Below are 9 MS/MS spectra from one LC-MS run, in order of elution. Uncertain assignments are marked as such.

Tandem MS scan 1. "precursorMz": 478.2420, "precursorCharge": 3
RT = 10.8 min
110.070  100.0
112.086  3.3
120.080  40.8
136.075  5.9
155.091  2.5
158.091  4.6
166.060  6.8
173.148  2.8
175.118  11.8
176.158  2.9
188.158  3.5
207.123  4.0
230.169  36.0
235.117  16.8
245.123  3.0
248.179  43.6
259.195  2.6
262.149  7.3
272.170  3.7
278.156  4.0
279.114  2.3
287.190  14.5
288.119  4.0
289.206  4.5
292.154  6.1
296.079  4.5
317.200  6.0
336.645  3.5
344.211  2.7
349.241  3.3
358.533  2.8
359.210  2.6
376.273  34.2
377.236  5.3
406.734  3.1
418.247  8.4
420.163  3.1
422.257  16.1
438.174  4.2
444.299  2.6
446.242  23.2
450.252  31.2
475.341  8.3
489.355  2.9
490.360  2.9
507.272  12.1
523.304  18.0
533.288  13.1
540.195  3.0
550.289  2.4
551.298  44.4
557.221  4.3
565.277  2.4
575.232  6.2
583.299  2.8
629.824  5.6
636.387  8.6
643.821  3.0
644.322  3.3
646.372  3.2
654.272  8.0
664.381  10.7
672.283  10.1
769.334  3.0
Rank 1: [TMT6plex]-GYTLPPH[Oxidation]C[Carbamidomethyl]SR (leaning)
Labelled peaks: immonium H 110.07; b3 551.30; whole tag 230.17; b2 450.25; a3 523.30; a2 422.26; b1 287.19; b3-H2O 533.29; y1 175.12; b4 664.38; y5 672.28; a4 636.39; y5-H2O 654.27; y2 262.15; y4 575.23; immonium Y 136.08; y1-NH3 158.09; y4-H2O 557.22; y4++ 288.12; y5++ 336.65; immonium R-NH3 112.09; b4-H2O 646.37; y2-NH3 245.12; y6 769.33; a1 259.20; y4-H2O++ 279.11

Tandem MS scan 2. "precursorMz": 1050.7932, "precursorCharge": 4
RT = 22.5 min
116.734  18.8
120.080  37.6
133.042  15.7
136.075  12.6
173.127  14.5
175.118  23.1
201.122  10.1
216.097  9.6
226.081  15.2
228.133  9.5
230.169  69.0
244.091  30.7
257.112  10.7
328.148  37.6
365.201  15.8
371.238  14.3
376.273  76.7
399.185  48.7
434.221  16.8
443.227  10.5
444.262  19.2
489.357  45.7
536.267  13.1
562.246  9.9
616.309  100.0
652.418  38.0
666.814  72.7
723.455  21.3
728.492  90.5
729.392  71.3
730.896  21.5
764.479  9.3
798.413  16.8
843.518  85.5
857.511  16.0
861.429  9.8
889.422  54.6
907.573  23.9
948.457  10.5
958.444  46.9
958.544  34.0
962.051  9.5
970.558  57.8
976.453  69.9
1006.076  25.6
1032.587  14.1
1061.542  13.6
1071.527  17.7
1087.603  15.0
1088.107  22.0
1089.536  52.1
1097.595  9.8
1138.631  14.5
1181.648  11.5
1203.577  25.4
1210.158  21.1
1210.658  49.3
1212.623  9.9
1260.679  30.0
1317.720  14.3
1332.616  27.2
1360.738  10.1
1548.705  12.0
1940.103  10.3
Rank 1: [TMT6plex]-VDGDIC[Carbamidomethyl]SLNEFSITGSTYAPEGEVLK[TMT6plex]N[Deamidated]DK[TMT6plex]PVR at M+1 (fairly confident)
Share of listed intensity explained: 70%
Labelled peaks: b4 616.31; y4 728.49; y5 843.52; b5 729.39; b7 976.45; whole tag 230.17; y13++ 970.56; b6 889.42; b8 1089.54; y18++ 13C 1210.66; b7-H2O 958.44; immonium F 120.08; y6 958.54; internal NE 244.09; y19++ 1260.68; b10 1332.62; y14++ 1006.08; b9 1203.58; y1 175.12; y15++ 13C 1088.11; y18++ 1210.16; b2 444.26; b8-H2O 1071.53; y11++ 857.51; immonium C(cam) 133.04; internal NE-H2O 226.08; y15++ 1087.60; internal SL-CO 173.13; y3 371.24; a8 1061.54; immonium Y 136.08; b12-H2O 1548.71; y17++ 1181.65; a7 948.46; y13 1940.10; y21++ 1360.74; internal SL 201.12; a6 861.43; internal NE-CO 216.10; internal LN 228.13; y13-NH3++ 962.05; y9++ 764.48

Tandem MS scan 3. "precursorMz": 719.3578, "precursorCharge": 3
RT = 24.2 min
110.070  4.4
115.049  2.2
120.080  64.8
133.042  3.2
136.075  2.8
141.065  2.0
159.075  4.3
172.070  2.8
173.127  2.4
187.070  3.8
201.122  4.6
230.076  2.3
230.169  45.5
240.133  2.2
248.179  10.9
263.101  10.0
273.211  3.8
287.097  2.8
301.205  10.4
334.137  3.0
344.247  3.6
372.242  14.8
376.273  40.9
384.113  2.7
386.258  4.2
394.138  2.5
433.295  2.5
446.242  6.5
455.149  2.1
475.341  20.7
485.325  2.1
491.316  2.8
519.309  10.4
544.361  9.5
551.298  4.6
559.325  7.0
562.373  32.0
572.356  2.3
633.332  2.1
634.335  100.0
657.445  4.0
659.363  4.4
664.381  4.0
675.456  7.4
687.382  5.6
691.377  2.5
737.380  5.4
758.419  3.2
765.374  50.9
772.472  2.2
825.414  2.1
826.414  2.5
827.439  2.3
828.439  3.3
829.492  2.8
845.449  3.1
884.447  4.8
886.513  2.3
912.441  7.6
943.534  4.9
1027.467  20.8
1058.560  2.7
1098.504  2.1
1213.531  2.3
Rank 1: [TMT6plex]-AAFDMFDADGGGD[Dehydrated]ISVK[TMT6plex] (fairly confident)
Precursor error: -6.8 ppm | Share of listed intensity explained: 85% | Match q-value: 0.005
Labelled peaks: b4 634.34; immonium F 120.08; b5 765.37; whole tag 230.17; y1 376.27; y3 562.37; b7 1027.47; y2 475.34; b2 372.24; b3 519.31; b1 301.21; internal FD 263.10; y3-H2O 544.36; b6 912.44; y4 675.46; a5 737.38; y8 943.53; a6 884.45; internal IS 201.12; internal DA-CO 159.08; y4-H2O 657.45; a1 273.21; internal DA 187.07; a2 344.25; internal AFD 334.14; y6 829.49; internal DGGG 287.10; a3 491.32; internal GGG 172.07; y9 1058.56; internal FDM 394.14; internal IS-CO 173.13; y7 886.51; internal DGG 230.08; b9 1213.53; y5 772.47; internal GG 115.05; b8 1098.50

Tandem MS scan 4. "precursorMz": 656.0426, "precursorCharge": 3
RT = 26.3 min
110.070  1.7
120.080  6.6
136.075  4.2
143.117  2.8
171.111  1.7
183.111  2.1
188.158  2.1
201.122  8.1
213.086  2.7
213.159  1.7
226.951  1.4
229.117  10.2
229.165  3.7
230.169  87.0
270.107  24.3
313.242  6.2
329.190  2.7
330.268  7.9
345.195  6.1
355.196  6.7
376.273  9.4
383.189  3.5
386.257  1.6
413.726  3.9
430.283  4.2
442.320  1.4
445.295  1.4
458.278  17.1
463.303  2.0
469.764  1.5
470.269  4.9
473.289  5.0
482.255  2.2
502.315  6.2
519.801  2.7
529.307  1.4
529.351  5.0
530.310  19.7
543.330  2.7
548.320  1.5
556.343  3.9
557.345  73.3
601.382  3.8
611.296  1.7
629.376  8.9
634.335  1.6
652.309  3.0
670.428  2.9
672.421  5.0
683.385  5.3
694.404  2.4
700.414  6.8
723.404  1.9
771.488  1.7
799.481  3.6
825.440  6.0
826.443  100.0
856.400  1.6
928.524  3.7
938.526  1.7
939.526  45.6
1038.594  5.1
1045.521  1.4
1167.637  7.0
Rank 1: [TMT6plex]-DIVPGDIVEVAVGD[Dehydrated]K[TMT6plex] (fairly confident)
Precursor error: -6.5 ppm | Share of listed intensity explained: 80% | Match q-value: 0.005
Labelled peaks: b6 826.44; whole tag 230.17; b3 557.35; b7 939.53; internal PGD 270.11; y3 530.31; b2 458.28; internal DI 229.12; y1 376.27; y4 629.38; internal DI-CO 201.12; b9 1167.64; y5 700.41; b1 345.20; y5-NH3 683.39; b8 1038.59; a3 529.35; y2 473.29; a2 430.28; y7 928.52; y6 799.48; internal PGDI 383.19; internal VA-CO 143.12; internal PGDIV 482.26; internal PGDIVE 611.30; internal IV 213.16; internal VA 171.11

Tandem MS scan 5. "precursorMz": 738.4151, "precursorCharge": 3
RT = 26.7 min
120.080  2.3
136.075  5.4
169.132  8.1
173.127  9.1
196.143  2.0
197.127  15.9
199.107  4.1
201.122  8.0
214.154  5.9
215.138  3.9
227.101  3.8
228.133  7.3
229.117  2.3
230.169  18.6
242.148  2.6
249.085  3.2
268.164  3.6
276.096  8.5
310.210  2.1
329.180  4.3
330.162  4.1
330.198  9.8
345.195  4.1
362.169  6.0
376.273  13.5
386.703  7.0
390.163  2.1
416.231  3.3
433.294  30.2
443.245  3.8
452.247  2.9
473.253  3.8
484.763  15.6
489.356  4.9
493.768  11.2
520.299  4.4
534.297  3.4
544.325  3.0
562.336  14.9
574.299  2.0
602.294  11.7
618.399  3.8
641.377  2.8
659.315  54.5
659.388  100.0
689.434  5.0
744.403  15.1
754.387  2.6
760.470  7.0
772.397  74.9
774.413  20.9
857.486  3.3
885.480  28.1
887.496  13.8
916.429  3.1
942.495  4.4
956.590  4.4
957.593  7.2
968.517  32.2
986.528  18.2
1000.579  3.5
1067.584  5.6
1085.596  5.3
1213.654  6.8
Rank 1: [TMT6plex]-DAGEGLLTVQILDPEGK[TMT6plex] (confident)
Precursor error: -5.5 ppm | Share of listed intensity explained: 81% | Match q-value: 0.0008
Labelled peaks: y4 659.39; b6 772.40; b5 659.32; b8-H2O 968.52; y2 433.29; b7 885.48; y5 774.41; whole tag 230.17; b8 986.53; internal LT-H2O 197.13; a6 744.40; y3 562.34; y6 887.50; y1 376.27; b4 602.29; y4++ 330.20; internal TV-CO 173.13; internal TV 201.12; internal VQ 228.13; b10 1213.65; internal QI-CO 214.15; b9-H2O 1067.58; b9 1085.60; internal TVQ 329.18; internal PE-CO 199.11; b1 345.20; internal LT 215.14; internal PE 227.10; b3 473.25; y7 1000.58; b2 416.23; a7 857.49; y3-H2O 544.33; y4-H2O 641.38; internal QI 242.15; b6-H2O 754.39; internal LD 229.12; a4 574.30

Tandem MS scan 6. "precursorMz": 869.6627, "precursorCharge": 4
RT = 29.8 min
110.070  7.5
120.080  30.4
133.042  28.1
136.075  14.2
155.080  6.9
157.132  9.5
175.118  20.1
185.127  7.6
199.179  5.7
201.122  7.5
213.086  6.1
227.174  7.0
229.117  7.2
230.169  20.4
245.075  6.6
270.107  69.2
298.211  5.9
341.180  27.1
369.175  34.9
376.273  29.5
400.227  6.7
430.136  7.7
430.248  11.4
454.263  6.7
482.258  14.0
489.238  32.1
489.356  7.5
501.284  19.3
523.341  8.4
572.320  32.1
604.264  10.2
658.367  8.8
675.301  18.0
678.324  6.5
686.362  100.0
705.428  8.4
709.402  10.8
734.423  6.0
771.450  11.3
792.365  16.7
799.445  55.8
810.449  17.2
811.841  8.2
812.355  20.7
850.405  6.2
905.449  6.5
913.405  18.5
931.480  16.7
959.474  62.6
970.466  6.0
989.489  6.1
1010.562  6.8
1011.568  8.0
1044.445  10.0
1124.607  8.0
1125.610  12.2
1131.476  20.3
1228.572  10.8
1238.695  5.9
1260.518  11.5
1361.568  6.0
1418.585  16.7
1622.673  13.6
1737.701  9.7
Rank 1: [TMT6plex]-AEAANLC[Carbamidomethyl]PGDVILAIDGFGTESMTHADAQDR at M+1 (confident)
Share of listed intensity explained: 77% | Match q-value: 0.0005
Labelled peaks: b5 686.36; internal PGD 270.11; b7 959.47; b6 799.45; internal PGDV 369.18; y4 489.24; b4 572.32; immonium F 120.08; immonium C(cam) 133.04; y7 812.36; whole tag 230.17; y10 1131.48; y1 175.12; b3 501.28; y8 913.41; y6 675.30; a7 931.48; y13 1418.59; internal PGDVI 482.26; y15 1622.67; y11 1260.52; b2 430.25; a6 771.45; b10 1228.57; y5 604.26; y9 1044.45; y16 1737.70; internal LA-CO 157.13; a5 658.37; y15++ 811.84; internal C[Carbamidomethyl]PGD 430.14; internal LA 185.13; immonium H 110.07; internal ID-CO 201.12; internal ID 229.12; internal IL 227.17; internal PG 155.08; y12 1361.57; internal ILA 298.21; internal IL-CO 199.18

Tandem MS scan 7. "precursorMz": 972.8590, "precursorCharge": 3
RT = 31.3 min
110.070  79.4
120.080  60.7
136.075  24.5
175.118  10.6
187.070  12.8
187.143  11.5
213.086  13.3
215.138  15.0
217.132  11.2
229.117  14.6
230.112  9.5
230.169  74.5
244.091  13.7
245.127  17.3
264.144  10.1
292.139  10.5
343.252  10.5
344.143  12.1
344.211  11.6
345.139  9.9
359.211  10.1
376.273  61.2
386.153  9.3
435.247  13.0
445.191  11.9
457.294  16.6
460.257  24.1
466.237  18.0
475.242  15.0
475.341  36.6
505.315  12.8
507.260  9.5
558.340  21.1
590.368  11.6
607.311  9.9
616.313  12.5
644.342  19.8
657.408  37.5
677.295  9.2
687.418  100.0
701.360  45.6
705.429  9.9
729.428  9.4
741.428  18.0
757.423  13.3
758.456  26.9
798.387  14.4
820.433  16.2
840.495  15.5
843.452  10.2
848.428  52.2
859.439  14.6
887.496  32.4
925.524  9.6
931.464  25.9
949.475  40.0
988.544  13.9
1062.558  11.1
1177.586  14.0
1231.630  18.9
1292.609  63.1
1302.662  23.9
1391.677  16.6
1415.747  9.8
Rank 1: [TMT6plex]-NLTVTETQDAIFSVELTHPDVK[TMT6plex] at M+1 (confident)
Share of listed intensity explained: 55% | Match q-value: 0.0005
Labelled peaks: y4 687.42; immonium H 110.07; whole tag 230.17; y1 376.27; immonium F 120.08; b4 657.41; y2 475.34; b6 887.50; b5 758.46; b10 1302.66; b3 558.34; b9 1231.63; b5-NH3 741.43; b2 457.29; y20+++ 820.43; internal LT 215.14; internal VE 229.12; b7 988.54; internal QD 244.09; internal PD 213.09; internal DA 187.07; b1 344.21; y3 590.37; internal LT-CO 187.14; internal TQD 345.14; b11 1415.75; y6 925.52; internal TQ 230.11

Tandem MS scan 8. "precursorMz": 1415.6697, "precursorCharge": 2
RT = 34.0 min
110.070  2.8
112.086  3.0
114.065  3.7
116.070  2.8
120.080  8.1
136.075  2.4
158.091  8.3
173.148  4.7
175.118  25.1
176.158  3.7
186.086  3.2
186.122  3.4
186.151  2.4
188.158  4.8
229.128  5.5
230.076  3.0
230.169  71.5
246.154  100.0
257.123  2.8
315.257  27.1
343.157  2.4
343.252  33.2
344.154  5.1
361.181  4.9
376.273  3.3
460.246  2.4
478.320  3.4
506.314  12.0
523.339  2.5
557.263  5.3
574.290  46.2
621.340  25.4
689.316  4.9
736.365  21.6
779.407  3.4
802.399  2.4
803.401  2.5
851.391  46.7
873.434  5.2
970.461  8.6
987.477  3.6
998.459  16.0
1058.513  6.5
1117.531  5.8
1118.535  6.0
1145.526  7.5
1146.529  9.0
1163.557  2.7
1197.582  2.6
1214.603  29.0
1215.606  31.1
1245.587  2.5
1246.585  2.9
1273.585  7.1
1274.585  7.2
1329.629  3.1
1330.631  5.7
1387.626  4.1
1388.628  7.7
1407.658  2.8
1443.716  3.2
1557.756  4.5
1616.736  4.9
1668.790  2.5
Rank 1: [TMT6plex]-IYDDDFFQNLDGVANALDNVDAR at M+1 (tentative) / [TMT6plex]-IYDDDFFQN[Deamidated]LDGVANALDNVDAR (doubtful)
Deamidation and a 13C precursor both add about 1 Da.
Labelled peaks (top candidate): y2 246.15; whole tag 230.17; b5 851.39; y5 574.29; b1 343.25; y12 13C 1215.61; y12 1214.60; a1 315.26; b3 621.34; y1 175.12; b4 736.37; b6 998.46; b2 506.31; b7 13C 1146.53; a6 970.46; y1-NH3 158.09; immonium F 120.08; b9 13C 1388.63; b7 1145.53; b8 13C 1274.59; b8 1273.59; y10 1058.51; a7 13C 1118.54; a7 1117.53; y13 13C 1330.63; y2-NH3 229.13; y5-NH3 557.26; y8 873.43; y3-NH3 344.15; y3 361.18; y6 689.32; b9 1387.63; y9 987.48; a2 478.32; internal AN 186.09; y13 1329.63; internal DN 230.08; immonium R-NH3 112.09; a8 13C 1246.59; internal ANA 257.12; y12-NH3 1197.58; a8 1245.59; y7 13C 803.40; y7 802.40; internal NLD 343.16; y4 460.25; immonium Y 136.08

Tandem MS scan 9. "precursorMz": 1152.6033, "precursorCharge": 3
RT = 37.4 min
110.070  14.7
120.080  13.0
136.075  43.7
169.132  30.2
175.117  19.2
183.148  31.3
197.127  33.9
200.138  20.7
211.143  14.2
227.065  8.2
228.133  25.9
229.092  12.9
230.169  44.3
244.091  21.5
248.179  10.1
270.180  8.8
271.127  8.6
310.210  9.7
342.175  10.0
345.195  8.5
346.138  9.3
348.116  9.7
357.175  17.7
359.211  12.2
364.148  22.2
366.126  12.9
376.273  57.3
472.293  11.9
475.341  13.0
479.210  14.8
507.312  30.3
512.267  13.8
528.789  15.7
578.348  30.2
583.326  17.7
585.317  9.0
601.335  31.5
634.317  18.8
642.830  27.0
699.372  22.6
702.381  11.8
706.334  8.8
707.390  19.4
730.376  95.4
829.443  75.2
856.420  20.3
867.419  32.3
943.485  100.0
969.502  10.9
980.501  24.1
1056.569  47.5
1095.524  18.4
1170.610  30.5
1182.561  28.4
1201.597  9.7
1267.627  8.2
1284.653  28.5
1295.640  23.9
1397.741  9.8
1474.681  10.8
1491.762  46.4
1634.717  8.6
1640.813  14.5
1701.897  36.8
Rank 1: [TMT6plex]-ELEEVNLNNIQDIPIPVLSDLC[Carbamidomethyl]EAMK[TMT6plex] at M+1 (confident)
Share of listed intensity explained: 75% | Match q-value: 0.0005
Labelled peaks: b6 943.49; b4 730.38; b5 829.44; y1 376.27; b7 1056.57; y11 1491.76; whole tag 230.17; y13 1701.90; internal PV 197.13; y5 867.42; b3 601.34; internal IP-CO 183.15; b8 1170.61; y2 507.31; internal PV-CO 169.13; y3 578.35; b9 1284.65; y8 1182.56; internal NL 228.13; y6 980.50; y9 1295.64; internal QD 244.09; internal NL-CO 200.14; y4 707.39; y7 1095.52; internal IQD 357.18; b3-H2O 583.33; b12 1640.81; internal IP 211.14; internal PVLSD 512.27; internal NN 229.09; b1 359.21; b2 472.29; a4 702.38; internal NLN 342.18; b10 1397.74; internal IPV 310.21; y4-H2O++ 345.20; b9-NH3 1267.63

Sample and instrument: The digesting enzyme was trypsin. Dissociation method: HCD.